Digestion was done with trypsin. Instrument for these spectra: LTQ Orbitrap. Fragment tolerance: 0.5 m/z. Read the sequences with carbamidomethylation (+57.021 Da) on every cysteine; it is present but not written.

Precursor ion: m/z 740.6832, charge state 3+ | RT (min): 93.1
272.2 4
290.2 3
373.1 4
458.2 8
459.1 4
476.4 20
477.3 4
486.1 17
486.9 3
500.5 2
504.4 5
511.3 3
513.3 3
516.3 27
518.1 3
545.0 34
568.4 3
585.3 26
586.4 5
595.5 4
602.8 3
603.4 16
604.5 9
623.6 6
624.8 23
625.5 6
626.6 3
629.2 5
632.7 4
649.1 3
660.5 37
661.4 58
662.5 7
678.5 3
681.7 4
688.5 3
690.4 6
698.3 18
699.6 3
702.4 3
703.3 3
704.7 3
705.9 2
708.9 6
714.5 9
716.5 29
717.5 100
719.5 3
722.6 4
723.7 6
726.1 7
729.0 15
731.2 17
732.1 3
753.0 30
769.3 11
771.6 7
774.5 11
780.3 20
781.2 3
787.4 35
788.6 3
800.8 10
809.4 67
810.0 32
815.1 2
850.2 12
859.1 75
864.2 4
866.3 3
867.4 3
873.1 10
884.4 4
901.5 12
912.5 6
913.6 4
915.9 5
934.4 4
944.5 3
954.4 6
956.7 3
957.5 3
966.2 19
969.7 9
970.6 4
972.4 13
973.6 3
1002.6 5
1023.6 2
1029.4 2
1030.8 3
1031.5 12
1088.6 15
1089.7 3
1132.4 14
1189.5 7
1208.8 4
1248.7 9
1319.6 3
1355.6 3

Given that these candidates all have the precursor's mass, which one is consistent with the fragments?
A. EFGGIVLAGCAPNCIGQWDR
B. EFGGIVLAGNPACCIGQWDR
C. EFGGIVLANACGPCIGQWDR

Best fit: C
Number of matched b and y ions: 17 for A, 17 for B and 27 for C.

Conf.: 0.99
Assigned peaks: y2-18 at 272.2; y2 at 290.2; y3-18 at 458.2; y3 at 476.4; y3 isotope at 477.3; b5 at 504.4; y8(2+) at 516.3; y9(2+) at 545.0; b6-18 at 585.3; b6 at 603.4; y10(2+) at 624.8; y11(2+) at 660.5; y5 at 661.4; y5 isotope at 662.5; b7 at 716.5; y12(2+) at 717.5; y13(2+) at 753.0; y6 at 774.5; b15(2+) at 780.3; b8 at 787.4; b8 isotope at 788.6; y14(2+) or b16(2+) at 809.4; y15-18(2+) at 850.2; y15(2+) at 859.1; b17(2+) at 873.1; b9 at 901.5; y7 at 934.4; b18(2+) at 966.2; b10 or y18(2+) at 972.4; y8 at 1031.5; y9 at 1088.6; y9 isotope at 1089.7; b11 at 1132.4; b12 at 1189.5; y10 at 1248.7; y11 at 1319.6